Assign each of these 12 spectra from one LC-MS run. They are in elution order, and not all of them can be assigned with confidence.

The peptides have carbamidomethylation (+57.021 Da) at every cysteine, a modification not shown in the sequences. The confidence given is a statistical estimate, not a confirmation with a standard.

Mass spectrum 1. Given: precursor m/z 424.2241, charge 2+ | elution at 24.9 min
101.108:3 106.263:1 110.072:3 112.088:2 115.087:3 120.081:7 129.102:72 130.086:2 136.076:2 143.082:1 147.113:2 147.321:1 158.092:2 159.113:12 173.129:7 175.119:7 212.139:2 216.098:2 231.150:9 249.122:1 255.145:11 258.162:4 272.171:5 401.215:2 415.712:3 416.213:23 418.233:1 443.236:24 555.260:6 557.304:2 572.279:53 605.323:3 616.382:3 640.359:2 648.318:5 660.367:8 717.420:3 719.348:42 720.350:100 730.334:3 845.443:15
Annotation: 175.12 y1 +R | 272.17 y2 +P | 443.24 y4 +GN | 572.28 y5 +E | 719.35 y6 +F | 158.09 y1-NH3 | 255.15 y2-NH3 | 258.16 b2-H2O | 101.11 a1 | 415.71 precursor-NH3++ | 112.09 imm(R-NH3) | 120.08 imm(F)
Proposed sequence: KFEGNPR, probability 99%
Mods: none; Bond coverage: 5 of 6; From protein: GH07855p (anon-WO0140519.78, Q7K2U6); Protein positions: 231-237

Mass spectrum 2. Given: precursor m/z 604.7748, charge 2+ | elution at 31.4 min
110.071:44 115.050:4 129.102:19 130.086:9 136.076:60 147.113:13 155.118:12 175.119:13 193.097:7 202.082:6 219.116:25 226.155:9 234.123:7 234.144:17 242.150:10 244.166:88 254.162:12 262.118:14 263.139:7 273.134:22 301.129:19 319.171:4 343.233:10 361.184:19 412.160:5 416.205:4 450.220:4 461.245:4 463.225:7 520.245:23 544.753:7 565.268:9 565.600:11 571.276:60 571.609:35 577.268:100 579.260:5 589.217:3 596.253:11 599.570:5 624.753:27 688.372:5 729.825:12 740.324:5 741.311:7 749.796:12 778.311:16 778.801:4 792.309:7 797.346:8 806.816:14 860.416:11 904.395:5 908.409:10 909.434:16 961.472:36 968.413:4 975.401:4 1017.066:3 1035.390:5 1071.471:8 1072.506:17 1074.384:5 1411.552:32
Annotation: 147.11 y1 +K | 234.14 y2 +S | 450.22 y4 +SE | 908.41 y8 | 1071.47 y9 +Y | 301.13 b2 +HY | 975.40 b8 | 129.10 y1-H2O | 130.09 y1-NH3 | 412.16 b3-H2O | 741.31 b6-H2O | 273.13 a2 | 596.25 precursor-NH3++ | 110.07 imm(H) | 136.08 imm(Y)
Proposed sequence: HYEDLTSESK, probability 99%
Mods: none; Bond coverage: 5 of 9; From protein: Coiled-coil domain-containing protein lobo (lobo, Q4V516); Protein positions: 809-818

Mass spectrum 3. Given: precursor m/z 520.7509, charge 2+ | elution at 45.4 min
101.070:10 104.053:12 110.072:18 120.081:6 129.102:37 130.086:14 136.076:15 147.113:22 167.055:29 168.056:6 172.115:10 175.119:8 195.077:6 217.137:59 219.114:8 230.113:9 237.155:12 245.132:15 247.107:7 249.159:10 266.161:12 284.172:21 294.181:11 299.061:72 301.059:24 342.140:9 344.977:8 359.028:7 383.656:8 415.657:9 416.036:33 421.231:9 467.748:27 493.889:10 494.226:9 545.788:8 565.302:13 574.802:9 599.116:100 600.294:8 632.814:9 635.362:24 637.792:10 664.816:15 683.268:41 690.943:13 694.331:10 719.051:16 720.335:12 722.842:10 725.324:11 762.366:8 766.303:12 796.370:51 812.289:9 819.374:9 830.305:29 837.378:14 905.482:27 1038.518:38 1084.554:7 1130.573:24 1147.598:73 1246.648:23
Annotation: 147.11 y1 +K | 725.32 y6 | 796.37 y7 +A | 245.13 b2 +MI | 129.10 y1-H2O | 130.09 y1-NH3 | 217.14 a2 | 101.07 imm(Q) | 104.05 imm(M)
Proposed sequence: MIATMQSMK, probability 90%
Mods: none; Bond coverage: 3 of 8
Likely interfering peptide: KYM(+15.99)EDM(+15.99)VGGQGNVLTHHK, 4+, precursor 519.75. Ions: 284.17 y2 | 421.23 y3 | 635.36 y5 | 683.27 b5 | 830.31 b6 | 1147.60 y11

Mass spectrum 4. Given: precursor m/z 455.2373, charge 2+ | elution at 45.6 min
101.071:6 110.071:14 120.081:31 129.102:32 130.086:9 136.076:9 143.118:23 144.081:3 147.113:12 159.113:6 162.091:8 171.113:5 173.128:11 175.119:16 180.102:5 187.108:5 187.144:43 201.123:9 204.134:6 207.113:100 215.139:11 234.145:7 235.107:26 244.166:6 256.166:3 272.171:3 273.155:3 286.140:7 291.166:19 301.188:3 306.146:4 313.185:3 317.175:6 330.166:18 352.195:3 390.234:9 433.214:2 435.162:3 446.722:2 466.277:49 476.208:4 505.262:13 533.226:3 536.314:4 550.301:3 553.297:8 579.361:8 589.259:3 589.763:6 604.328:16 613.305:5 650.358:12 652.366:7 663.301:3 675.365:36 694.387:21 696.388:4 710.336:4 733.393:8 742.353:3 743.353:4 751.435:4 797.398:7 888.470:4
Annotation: 147.11 y1 +K | 204.13 y2 +G | 291.17 y3 +S | 390.23 y4 +V | 505.26 y5 +D | 604.33 y6 +V | 675.37 y7 +A | 235.11 b2 +SF | 306.15 b3 +A | 129.10 y1-H2O | 130.09 y1-NH3 | 187.11 y2-NH3 | 273.16 y3-H2O | 207.11 a2 | 446.72 precursor-NH3++ | 286.14 internal AVD | 120.08 imm(F)
Proposed sequence: SFAVDVSGK, probability 99%
Mods: none; Bond coverage: 7 of 8

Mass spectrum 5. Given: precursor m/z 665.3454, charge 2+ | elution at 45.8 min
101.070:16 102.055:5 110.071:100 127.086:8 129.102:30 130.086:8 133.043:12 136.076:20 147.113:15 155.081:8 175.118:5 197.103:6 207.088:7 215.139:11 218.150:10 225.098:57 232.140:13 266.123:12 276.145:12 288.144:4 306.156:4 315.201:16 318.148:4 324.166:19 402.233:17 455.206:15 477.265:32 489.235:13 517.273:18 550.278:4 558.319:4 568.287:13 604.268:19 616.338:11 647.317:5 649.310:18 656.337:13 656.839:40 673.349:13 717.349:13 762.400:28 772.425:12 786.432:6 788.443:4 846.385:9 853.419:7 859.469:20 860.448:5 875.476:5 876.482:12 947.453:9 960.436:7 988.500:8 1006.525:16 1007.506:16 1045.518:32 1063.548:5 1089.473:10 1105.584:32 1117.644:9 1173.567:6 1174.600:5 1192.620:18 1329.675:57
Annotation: 147.11 y1 +K | 218.15 y2 +A | 477.27 y5 +TGT | 649.31 y7 +GD | 762.40 y8 +I | 875.48 y9 +I | 1006.53 y10 +M | 1105.58 y11 +V | 1192.62 y12 +S | 225.10 b2 +HS | 324.17 b3 +V | 455.21 b4 +M | 568.29 b5 +I | 853.42 b8 +IGD | 129.10 y1-H2O | 130.09 y1-NH3 | 988.50 y10-H2O | 1174.60 y12-H2O | 207.09 b2-H2O | 306.16 b3-H2O | 550.28 b5-H2O | 197.10 a2 | 656.34 precursor-H2O++ | 656.84 precursor-NH3++ | 1329.68 precursor | 318.15 internal SVM | 110.07 imm(H)
Proposed sequence: HSVMIIGDTGTAK, probability 99%
Mods: none; Bond coverage: 9 of 12
Likely interfering peptide: GPQGESGVVGLDGR, 2+, precursor 664.34. Ions: 155.08 b2 | 175.12 y1 | 232.14 y2 | 517.27 y5 | 616.34 y6 | 772.43 y8 | 1045.52 y11

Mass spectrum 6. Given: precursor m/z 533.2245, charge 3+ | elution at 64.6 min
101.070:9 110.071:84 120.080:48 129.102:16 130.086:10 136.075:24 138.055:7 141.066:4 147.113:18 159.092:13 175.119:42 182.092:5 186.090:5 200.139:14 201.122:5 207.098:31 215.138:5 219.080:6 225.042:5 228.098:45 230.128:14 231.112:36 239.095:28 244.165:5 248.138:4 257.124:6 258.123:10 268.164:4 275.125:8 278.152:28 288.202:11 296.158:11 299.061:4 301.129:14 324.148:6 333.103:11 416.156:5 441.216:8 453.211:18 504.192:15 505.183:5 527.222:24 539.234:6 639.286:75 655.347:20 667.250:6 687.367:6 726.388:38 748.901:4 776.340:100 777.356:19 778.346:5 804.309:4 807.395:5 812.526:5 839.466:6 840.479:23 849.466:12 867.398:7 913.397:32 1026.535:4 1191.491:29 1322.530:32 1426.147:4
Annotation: 175.12 y1 +R | 453.21 y3 +YD | 639.29 y4 +W | 776.34 y5 +H | 913.40 y6 +H | 1191.49 y8 +DY | 1322.53 y9 +M | 258.12 b2-H2O | 504.19 b4-H2O | 667.25 b5-H2O | 804.31 b6-H2O | 101.07 a1 | 248.14 a2 | 527.22 precursor-H2O+++ | 275.13 internal HH | 301.13 internal YH | 416.16 internal DYH | 110.07 imm(H) | 120.08 imm(F) | 136.08 imm(Y) | 159.09 imm(W)
Proposed sequence: QFMDYHHWYDR, probability 99%
Mods: none; Bond coverage: 7 of 10; From protein: Male fertility factor kl5 (kl-5, Q5LJN5); Protein positions: 2637-2647

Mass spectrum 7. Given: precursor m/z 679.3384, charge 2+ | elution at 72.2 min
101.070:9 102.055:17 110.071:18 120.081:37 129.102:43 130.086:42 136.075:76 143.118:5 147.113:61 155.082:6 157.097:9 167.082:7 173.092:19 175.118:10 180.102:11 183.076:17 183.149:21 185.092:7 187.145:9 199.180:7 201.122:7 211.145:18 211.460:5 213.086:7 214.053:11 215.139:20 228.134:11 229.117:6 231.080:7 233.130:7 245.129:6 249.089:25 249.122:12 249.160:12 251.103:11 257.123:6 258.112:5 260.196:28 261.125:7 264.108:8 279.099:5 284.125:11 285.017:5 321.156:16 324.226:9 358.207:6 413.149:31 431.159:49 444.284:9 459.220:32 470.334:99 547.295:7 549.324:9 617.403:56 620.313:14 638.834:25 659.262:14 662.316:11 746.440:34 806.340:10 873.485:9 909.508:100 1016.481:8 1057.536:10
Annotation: 147.11 y1 +K | 260.20 y2 +L | 470.33 y4 +PL | 617.40 y5 +F | 746.44 y6 +E | 909.51 y7 +Y | 129.10 y1-H2O | 130.09 y1-NH3 | 183.08 b2-H2O | 284.13 b3-H2O | 431.16 b4-H2O | 102.06 a1 | 173.09 a2 | 183.15 internal PL-CO | 211.15 internal PL | 231.08 internal TM(+15.99)-H2O | 245.13 internal FP | 249.09 internal TM(+15.99) | 324.23 internal PLL | 120.08 imm(F) | 136.08 imm(Y)
Proposed sequence: EATM(+15.99)YEFPLLK, probability 99%
Mods: oxidation on M4; Bond coverage: 6 of 10; From protein: Glycerol-3-phosphate dehydrogenase (Gpo3, Q8MR87); Protein positions: 193-203

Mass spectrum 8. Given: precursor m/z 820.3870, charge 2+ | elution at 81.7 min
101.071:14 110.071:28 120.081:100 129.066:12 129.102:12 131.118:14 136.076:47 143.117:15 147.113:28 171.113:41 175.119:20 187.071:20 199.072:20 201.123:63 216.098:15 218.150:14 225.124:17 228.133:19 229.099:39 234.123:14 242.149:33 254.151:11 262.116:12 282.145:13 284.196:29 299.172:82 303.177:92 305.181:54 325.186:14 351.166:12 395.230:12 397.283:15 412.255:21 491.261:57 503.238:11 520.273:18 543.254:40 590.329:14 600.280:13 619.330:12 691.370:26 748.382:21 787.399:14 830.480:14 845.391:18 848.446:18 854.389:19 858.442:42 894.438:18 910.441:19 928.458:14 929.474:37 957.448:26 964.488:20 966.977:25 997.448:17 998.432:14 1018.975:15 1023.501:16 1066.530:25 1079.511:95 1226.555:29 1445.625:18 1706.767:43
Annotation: 147.11 y1 +K | 218.15 y2 +A | 305.18 y3 +S | 491.26 y4 +W | 590.33 y5 +V | 691.37 y6 +T | 964.49 y8 +CI | 1079.51 y9 +D | 187.07 b2 +EG | 129.10 y1-H2O | 201.12 y2-NH3 | 282.15 b3-H2O | 543.25 b5-H2O | 120.08 imm(F)
Proposed sequence: EGLNFDCITVWSAK, probability 90%
Mods: only the fixed ones; Bond coverage: 9 of 13; From protein: AT07608p (Dmel\CG13539, Q9W1T5); Protein positions: 180-193
Likely interfering peptide: IQGLLIIGGFESYHAAGQIADQR, 3+, precursor 819.77. Ions: 175.12 y1 | 242.15 b2 | 299.17 b3 | 303.18 y2 | 412.26 b4 | 787.40 y7 | 858.44 y8 | 929.47 y9 | 1066.53 y10

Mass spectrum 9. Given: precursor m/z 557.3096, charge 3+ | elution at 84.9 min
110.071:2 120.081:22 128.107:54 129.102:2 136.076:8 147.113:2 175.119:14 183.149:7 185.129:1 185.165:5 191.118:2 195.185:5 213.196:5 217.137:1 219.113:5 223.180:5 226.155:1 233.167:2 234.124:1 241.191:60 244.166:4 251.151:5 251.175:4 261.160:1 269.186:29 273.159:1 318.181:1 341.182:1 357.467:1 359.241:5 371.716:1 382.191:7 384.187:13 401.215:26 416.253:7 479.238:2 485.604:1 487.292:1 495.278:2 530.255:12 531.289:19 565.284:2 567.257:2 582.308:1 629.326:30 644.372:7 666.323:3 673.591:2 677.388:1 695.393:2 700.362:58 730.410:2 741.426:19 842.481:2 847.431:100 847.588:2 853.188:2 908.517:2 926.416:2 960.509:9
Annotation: 175.12 y1 +R | 359.24 y3 +AL | 531.29 y5 +GD | 644.37 y6 +I | 741.43 y7 +P | 251.15 b2 +LH | 382.19 b3 +M | 495.28 b4 +I | 695.39 b6 +LS | 110.07 imm(H) | 120.08 imm(F)
Proposed sequence: LHMILSFSPIGDALR, probability 99%
Mods: none; Bond coverage: 9 of 14; From protein: Dynein heavy chain at 62B (Dhc62B, Q7KVA7); Protein positions: 2405-2419

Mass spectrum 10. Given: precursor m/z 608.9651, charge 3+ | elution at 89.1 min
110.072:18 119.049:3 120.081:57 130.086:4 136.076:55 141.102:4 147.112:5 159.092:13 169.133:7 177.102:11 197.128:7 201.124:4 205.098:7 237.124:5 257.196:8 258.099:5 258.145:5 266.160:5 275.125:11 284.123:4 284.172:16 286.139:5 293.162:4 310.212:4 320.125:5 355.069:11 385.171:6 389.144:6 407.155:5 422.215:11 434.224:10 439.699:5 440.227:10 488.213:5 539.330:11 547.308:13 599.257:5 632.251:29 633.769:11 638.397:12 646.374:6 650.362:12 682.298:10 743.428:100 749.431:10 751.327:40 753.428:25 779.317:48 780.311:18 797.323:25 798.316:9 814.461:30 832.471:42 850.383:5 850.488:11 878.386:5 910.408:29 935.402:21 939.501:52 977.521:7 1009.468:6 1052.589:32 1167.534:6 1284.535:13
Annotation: 147.11 y1 +K | 682.30 y5 | 797.32 y6 +D | 910.41 y7 +L | 1009.47 y8 +V | 1167.53 y10 +SA | 286.14 b3 +DGI | 130.09 y1-NH3 | 779.32 y6-H2O | 258.15 a3 | 488.21 internal VLDC | 120.08 imm(F)
Proposed sequence: DGITASISAVLDCNNFK, probability 90%
Mods: only the fixed ones; Bond coverage: 7 of 16; From protein: GH26960p (Porin2, Q9VKP2); Protein positions: 263-279

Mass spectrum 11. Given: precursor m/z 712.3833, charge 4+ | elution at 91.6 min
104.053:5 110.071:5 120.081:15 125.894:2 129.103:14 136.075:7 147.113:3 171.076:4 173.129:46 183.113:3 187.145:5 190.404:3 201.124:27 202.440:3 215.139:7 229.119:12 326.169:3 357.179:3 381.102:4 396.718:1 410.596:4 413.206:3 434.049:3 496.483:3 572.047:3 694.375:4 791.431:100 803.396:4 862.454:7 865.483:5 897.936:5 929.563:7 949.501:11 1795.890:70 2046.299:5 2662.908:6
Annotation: 147.11 y1 +K | 694.38 y6 | 791.43 y7 +P | 949.50 y9 +SA | 201.12 b2 +SL | 129.10 y1-H2O | 183.11 b2-H2O | 413.21 b4-H2O | 173.13 a2 | 187.15 internal TL-CO | 215.14 internal TL | 229.12 internal VE | 357.18 internal VEQ | 104.05 imm(M) | 120.08 imm(F)
Proposed sequence: SLETLVEQVKPSIIMGATSAPGLFTEK, probability 60%; alternatively none of these, probability 40%

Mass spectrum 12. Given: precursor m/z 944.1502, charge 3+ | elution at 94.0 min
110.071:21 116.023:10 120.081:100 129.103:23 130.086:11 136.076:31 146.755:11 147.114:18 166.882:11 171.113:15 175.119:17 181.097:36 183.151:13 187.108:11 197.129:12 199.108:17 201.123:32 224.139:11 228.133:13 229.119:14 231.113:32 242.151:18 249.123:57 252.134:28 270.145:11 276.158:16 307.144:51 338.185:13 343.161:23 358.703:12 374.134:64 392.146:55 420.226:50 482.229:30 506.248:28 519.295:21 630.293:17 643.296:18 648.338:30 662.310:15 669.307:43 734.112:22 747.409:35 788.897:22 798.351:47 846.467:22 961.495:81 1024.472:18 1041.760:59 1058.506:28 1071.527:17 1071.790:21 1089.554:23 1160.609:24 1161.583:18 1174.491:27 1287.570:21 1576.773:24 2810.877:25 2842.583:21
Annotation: 147.11 y1 +K | 307.14 y2 +C | 420.23 y3 +L | 519.30 y4 +V | 648.34 y5 +E | 747.41 y6 +V | 846.47 y7 +V | 242.15 b2 +QL | 630.29 b5 +QEM | 129.10 y1-H2O | 130.09 y1-NH3 | 224.14 b2-H2O | 482.23 b4-NH3 | 1024.47 b9-NH3 | 252.13 internal PTA-H2O | 270.15 internal PTA | 120.08 imm(F)
Proposed sequence: QLQEMPSNLLTPTAFAQNVVEVLCK, probability 90%
Mods: only the fixed ones; Bond coverage: 9 of 24
Likely interfering peptide: EFDVSLVNKDGIDINDLFEYTEEK, 3+, precursor 944.79. Ions: 276.16 y2 | 392.15 b3 | 506.25 y4 | 669.31 y5 | 798.35 y6 | 1058.51 y8 | 1287.57 y10

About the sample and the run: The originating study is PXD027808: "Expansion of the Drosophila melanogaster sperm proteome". The sample was obtained from Drosophila melanogaster. The peptides come from proteins digested with trypsin. Instrument: Q Exactive.